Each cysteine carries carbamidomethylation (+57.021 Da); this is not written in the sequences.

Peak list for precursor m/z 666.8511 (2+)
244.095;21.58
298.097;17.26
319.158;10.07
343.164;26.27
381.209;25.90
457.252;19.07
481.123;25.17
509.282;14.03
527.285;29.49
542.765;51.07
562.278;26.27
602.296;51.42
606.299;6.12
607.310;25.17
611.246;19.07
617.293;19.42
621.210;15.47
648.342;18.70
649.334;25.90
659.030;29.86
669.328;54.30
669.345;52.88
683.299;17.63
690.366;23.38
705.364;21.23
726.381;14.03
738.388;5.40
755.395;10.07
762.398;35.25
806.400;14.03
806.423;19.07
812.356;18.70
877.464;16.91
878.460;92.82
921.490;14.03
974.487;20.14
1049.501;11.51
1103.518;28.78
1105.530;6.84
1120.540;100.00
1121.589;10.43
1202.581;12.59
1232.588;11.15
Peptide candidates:
1) IVENATVCGLTR (90%)
Molecular formula: C55H97N17O19S | Calculated monoisotopic mass: 1331.6867 Da | Share of listed intensity explained: 26% | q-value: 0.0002 | Residues the ladder does not order: I1-V2, E3-N4, C8-R12
Explained peaks:
int VEN	343.164
b5+	527.285
y5+	606.299
y6+	705.364
y7+	806.423
y8+	877.464
y9-NH3+	974.487
y10-NH3+	1103.518
y10+	1120.540
y11-NH3+	1202.581

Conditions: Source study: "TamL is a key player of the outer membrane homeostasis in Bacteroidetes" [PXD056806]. Sample origin: Flavobacterium johnsoniae. Peptides were generated by digestion with trypsin. Measured on timsTOF Pro.